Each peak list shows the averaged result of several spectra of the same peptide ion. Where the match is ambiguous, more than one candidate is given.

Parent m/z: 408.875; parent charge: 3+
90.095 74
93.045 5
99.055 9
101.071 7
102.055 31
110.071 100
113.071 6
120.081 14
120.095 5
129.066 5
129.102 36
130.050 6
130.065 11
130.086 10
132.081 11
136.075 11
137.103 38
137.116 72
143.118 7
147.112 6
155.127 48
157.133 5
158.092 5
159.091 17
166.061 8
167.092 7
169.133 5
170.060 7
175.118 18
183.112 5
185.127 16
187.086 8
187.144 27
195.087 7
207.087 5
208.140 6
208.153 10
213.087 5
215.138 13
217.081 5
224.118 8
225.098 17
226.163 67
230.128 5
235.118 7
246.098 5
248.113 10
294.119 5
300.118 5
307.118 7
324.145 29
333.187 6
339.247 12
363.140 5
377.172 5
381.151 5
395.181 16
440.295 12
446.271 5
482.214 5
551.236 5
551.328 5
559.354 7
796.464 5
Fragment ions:
- y1 +K[Label:13C(6)15N(2)], 155.127
- y2 +A, 226.163
- y3 +I, 339.247
- y4 +T, 440.295
- b3 +AWH, 395.181
- b4 +S, 482.214
- y1-H2O, 137.116
- y2-H2O, 208.153
- y5-H2O, 551.328
- b3-H2O, 377.172
- b5-H2O, 551.236
- a2, 230.128
- imm E, 102.055
- imm H, 110.071
- imm W, 159.091
Best hit: AWHSSSETIAK[Label:13C(6)15N(2)]
How sure: very strong, 99%
Close rivals: nothing close
Chemical formula: C47[13C]6H81N13[15N]2O18
Share of listed intensity explained: 43%
Bond coverage: 6 of 10
Protein match: Alkyl hydroperoxide reductase C (ahpC, P0AE08)
Residues: 81-91
Species: Escherichia coli

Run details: Sample origin: Escherichia coli. How were the ions fragmented? By HCD.